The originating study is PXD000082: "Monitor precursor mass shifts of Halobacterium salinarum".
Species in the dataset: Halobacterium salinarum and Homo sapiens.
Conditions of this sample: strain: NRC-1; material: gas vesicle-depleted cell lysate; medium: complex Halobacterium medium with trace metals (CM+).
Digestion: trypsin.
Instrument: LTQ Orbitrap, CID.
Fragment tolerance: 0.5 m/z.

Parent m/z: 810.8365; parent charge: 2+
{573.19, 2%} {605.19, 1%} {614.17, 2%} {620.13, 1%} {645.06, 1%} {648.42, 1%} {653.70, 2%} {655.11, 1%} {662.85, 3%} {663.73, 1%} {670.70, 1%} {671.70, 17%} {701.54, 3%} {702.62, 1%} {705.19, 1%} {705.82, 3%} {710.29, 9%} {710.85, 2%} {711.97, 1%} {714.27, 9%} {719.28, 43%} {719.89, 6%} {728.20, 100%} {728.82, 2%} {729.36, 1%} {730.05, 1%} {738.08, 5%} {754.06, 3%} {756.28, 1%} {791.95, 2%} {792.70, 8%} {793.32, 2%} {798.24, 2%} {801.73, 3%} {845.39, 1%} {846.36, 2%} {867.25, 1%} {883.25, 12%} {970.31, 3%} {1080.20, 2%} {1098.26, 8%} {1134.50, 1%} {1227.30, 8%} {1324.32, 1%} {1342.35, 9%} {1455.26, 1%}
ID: DTDGEHVESQEDLF
Confidence in the match: almost certain
Theoretical neutral mass: 1619.6587 Da
Bond coverage: 7 of 13
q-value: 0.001
Source protein: Vitamin B12-dependent ribonucleotide reductase (nrdB2, Q9HPG8)
Position in protein: 44-57
Neutral mass: 1619.658 Da
Cleavage: one end was not made by the enzyme
Order taken from the database: D1-V7
Fragment ions:
y6	738.08
b7	754.06
b8	883.25
b9	970.31
b10	1098.26
b11	1227.30
b11²⁺	614.17
b12	1342.35
b12²⁺	671.70
b13²⁺	728.20
b13-H2O²⁺	719.28
prec-H2O²⁺	801.73